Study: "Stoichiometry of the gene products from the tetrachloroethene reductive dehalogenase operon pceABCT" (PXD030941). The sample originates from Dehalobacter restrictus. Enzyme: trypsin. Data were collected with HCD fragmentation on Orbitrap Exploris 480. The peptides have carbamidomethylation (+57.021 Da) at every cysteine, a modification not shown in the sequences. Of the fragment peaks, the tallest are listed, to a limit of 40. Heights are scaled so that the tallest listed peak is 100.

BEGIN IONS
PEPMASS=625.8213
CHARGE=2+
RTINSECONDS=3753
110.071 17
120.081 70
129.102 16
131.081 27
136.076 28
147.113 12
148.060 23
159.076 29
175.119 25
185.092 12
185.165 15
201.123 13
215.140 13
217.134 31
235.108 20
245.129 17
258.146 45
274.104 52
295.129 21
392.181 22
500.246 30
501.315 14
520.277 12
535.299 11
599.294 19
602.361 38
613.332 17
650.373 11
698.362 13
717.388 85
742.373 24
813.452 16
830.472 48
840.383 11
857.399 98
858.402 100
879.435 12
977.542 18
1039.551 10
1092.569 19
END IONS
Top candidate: SADFLDTAAALR (99%)
Formula: C54H87N15O19
Precursor error: -1.8 ppm
Explained intensity: 40%
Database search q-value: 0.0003
Species: Dehalobacter restrictus
Observed mass: 1249.628 Da
Residues whose order the peaks leave open: S1-A2, A8-L11
Ions assigned: 120.081 [imm(F)] | 131.081 [a2] | 159.076 [b2] | 175.119 [y1] | 274.104 [b3] | 501.315 [y5] | 602.361 [y6] | 717.388 [y7] | 813.452 [y8-17] | 830.472 [y8] | 977.542 [y9] | 1092.569 [y10]